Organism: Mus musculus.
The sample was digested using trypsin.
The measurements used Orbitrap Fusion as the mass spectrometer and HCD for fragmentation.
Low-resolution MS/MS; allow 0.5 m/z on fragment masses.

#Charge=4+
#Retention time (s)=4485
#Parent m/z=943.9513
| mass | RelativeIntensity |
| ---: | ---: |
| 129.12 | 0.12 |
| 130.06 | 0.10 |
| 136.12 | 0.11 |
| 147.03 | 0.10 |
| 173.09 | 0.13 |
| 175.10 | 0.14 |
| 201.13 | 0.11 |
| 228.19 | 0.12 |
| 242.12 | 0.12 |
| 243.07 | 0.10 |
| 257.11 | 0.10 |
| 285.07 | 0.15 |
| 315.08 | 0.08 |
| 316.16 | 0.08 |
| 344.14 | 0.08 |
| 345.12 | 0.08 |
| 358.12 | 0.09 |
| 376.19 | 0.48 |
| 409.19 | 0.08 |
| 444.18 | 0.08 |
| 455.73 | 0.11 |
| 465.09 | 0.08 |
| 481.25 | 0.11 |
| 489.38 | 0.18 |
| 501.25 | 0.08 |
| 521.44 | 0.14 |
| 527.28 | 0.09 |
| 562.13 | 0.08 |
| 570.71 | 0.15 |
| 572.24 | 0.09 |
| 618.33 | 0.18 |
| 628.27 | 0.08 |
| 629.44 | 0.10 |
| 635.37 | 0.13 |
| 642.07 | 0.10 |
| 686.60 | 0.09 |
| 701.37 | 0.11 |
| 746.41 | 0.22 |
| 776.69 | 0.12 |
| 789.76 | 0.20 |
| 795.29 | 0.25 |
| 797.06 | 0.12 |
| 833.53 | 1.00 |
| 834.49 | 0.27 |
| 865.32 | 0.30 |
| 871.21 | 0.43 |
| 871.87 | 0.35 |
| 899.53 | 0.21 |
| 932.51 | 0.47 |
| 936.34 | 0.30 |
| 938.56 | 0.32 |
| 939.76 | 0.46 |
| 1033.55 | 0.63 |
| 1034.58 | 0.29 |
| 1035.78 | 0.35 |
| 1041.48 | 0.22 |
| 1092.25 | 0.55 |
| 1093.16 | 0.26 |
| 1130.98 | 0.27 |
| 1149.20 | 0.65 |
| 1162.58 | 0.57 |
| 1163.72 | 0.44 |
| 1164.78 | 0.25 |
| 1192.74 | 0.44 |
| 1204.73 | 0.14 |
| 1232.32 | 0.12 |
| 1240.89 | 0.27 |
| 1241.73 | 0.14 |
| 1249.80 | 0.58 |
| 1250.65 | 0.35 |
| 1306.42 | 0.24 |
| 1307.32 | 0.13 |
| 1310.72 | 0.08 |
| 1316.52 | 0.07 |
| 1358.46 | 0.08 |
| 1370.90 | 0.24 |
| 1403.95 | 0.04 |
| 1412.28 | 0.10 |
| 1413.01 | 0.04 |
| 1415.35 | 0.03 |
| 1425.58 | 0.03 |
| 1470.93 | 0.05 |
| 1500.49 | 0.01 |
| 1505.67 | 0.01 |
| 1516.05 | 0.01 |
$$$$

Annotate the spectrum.
147.03: y1 +K, 376.19: y3 +TQ, 489.38: y4 +I, 618.33: y5 +E, 746.41: y6 +Q, 833.53: y7 +S, 932.51: y8 +V, 1033.55: y9 +T, 1162.58: y10 +E, 285.07: b2 +HF, 527.28: b4 +NQ, 1035.78: b19++, 1092.25: b20++ +L, 1149.20: b21++ +N, 1192.74: b22++ +S, 1249.80: b23++ +N, 1306.42: b24++ +L, 871.21: b24+++, 1370.90: b25++ +E, 1470.93: b27++ +TV, 129.12: y1-H2O, 1412.28: b26-H2O++, 257.11: a2, 628.27: a5, 834.49: y7 M+1, 1034.58: y9 M+1, 1163.72: y10 M+1

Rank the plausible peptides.
HFNQEGTQLVEESVGHCSSLNSNLETVSQEITQK
Confidence: almost certain